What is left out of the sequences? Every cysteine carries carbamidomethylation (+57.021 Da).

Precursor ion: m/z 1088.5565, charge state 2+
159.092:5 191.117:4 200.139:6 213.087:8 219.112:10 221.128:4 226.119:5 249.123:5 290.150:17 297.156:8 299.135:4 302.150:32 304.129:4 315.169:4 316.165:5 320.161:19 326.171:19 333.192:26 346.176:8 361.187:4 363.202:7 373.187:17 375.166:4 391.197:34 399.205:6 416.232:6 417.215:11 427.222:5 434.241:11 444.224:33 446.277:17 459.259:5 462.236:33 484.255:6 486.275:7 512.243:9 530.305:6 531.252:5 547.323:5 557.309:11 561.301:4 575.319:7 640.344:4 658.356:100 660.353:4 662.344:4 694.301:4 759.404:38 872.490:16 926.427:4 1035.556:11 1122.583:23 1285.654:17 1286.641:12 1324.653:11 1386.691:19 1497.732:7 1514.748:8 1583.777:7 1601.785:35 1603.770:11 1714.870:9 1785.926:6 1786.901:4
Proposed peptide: ATFAAISQTYSYLTPDLWK
How sure: firm
Modified residues: none
Precursor mass error: +4.4 ppm
Share of listed intensity explained: 80%
Bonds covered: 15 of 18
Neutral mass: 2175.098 Da
Residues the ladder does not order: A1-F3, W18-K19
Annotated peaks:
159.092: Imm-W
191.117: internal FA-28
213.087: internal PD
219.112: internal FA
221.128: internal TF-28
249.123: internal TF
290.150: internal FAA
302.150: b3-18
316.165: y2-17
320.161: b3
326.171: internal PDL
333.192: y2
363.202: a4
373.187: b4-18
391.197: b4
427.222: internal LTPD
434.241: a5
444.224: b5-18
446.277: y3
462.236: b5
547.323: a6
557.309: b6-18
561.301: y4
575.319: b6
640.344: y5-18
658.356: y5
662.344: b7
759.404: y6
872.490: y7
1035.556: y8
1122.583: y9
1285.654: y10
1386.691: y11
1497.732: y12-17
1514.748: y12
1583.777: y13-18
1601.785: y13
1714.870: y14
1785.926: y15

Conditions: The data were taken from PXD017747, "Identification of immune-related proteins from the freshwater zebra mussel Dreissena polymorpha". The biological source of the sample is Dreissena polymorpha. Protein digestion was performed with trypsin. Instrument used: Q Exactive HF.